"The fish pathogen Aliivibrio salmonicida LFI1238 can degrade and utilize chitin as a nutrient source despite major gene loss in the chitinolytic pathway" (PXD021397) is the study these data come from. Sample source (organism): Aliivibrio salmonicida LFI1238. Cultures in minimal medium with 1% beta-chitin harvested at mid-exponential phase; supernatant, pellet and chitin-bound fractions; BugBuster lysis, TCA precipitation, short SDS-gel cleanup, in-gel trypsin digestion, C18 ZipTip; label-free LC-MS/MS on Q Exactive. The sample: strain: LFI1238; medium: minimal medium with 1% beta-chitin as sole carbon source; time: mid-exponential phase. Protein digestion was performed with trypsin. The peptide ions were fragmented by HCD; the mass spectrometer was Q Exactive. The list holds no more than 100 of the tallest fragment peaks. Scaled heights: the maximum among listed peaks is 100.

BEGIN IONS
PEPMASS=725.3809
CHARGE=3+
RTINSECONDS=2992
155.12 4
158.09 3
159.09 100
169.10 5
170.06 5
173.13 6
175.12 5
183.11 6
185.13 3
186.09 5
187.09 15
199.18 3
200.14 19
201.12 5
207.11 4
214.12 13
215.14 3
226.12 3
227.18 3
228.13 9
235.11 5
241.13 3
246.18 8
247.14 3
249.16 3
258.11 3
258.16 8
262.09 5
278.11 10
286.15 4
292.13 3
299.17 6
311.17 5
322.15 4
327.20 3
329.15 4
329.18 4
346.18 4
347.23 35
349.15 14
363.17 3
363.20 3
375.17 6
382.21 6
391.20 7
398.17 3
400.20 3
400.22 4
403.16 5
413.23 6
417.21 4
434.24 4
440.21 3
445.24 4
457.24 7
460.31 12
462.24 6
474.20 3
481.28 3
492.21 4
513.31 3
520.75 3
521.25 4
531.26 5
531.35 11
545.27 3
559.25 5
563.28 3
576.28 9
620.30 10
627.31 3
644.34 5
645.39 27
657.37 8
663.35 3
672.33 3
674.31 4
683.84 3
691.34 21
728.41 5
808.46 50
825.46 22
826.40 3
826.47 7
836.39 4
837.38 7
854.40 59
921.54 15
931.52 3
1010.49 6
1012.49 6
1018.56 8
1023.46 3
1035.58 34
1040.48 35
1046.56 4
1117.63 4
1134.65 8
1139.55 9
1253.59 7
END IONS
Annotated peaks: {"y2 +VK": 246.18, "y3 +T": 347.23, "y4 +I": 460.31, "y5 +A": 531.35, "y6 +N": 645.39, "y7 +Y": 808.46, "y8 +L": 921.54, "y9 +N": 1035.58, "y10 +V": 1134.65, "b2 +KA": 200.14, "b3 +E": 329.18, "b4 +Q": 457.24, "b5 +Y": 620.30, "b6 +A": 691.34, "b6++": 346.18, "b7 +Y": 854.40, "b8 +W": 1040.48, "b8++": 520.75, "b9 +V": 1139.55, "b10 +N": 1253.59, "b11++ +L": 683.84, "y9-NH3": 1018.56, "y10-NH3": 1117.63, "b2-NH3": 183.11, "b3-H2O": 311.17, "b4-NH3": 440.21, "b6-NH3": 674.31, "b7-H2O": 836.39, "b7-NH3": 837.38, "b8-NH3": 1023.46, "a6": 663.35, "a8": 1012.49, "int. NA-CO": 158.09, "int. TV-CO": 173.13, "int. AI": 185.13, "int. NA": 186.09, "int. TV": 201.12, "int. YA-CO": 207.11, "int. VN": 214.12, "int. IT": 215.14, "int. NL": 228.13, "int. YA": 235.11, "int. EQ": 258.11, "int. WV-CO": 258.16, "int. YN": 278.11, "int. WV": 286.15, "int. QY": 292.13, "int. NAI": 299.17, "int. VNL": 327.20, "int. AEQ": 329.15, "int. YNA": 349.15, "int. QYA": 363.17, "int. NLY": 391.20, "int. YAY": 398.17, "int. WVN": 400.20, "int. NAIT": 400.22, "int. LYNA": 462.24, "int. AEQY": 492.21, "imm(W)": 159.09, "b8++ iso1": 521.25}
Top hit: KAEQYAYWVNLYNAITVK - 0.99
Chemical formula: C103H152N24O28; Error: +0.0 ppm; Matched intensity: 77%; Species: Aliivibrio salmonicida; Order not shown by the fragments: K1-A2, V17-K18